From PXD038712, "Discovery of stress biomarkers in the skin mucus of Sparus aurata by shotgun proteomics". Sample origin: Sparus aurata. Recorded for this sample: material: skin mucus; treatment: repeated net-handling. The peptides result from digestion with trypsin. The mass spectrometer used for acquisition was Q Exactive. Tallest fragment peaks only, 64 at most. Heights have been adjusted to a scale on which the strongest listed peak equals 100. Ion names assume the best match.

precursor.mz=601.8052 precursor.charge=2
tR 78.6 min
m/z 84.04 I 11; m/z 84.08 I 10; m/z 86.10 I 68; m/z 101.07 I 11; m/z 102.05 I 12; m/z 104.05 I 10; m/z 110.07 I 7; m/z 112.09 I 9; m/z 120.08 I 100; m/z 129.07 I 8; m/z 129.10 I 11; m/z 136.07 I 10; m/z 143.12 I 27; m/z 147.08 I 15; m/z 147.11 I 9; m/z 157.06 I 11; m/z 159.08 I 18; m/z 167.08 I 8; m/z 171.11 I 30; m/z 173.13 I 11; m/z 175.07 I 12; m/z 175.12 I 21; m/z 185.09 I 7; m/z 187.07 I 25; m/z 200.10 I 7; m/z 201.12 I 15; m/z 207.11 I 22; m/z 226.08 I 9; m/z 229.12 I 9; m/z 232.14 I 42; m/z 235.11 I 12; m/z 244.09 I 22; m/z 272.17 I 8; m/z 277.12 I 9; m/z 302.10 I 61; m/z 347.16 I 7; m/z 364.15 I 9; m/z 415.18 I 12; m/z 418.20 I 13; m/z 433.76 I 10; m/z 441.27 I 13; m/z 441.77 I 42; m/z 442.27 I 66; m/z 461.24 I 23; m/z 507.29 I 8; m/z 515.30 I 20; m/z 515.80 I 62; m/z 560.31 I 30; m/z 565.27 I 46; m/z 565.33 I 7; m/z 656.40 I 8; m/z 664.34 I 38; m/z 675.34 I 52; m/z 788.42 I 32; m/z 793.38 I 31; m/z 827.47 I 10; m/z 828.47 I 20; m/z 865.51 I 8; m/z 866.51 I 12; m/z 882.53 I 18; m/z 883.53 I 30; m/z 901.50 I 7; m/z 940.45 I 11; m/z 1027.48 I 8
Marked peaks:
m/z 175.12: y1 +R
m/z 461.24: y4 +GQT
m/z 560.31: y5 +V
m/z 675.34: y6 +D
m/z 788.42: y7 +L
m/z 901.50: y8 +L
m/z 187.07: b2 +DA
m/z 302.10: b3 +D
m/z 415.18: b4 +L
m/z 159.08: a2
m/z 441.27: int. LLDV
m/z 84.04: immonium Q-NH3
m/z 86.10: immonium L/I
m/z 101.07: immonium Q
m/z 112.09: immonium R-NH3
Peptide call: DADLLDVGQTR (confident)
Theoretical neutral mass: 1201.5939 Da
Intensity explained: 29%
Bonds covered: 7 of 10
Species: Sparus aurata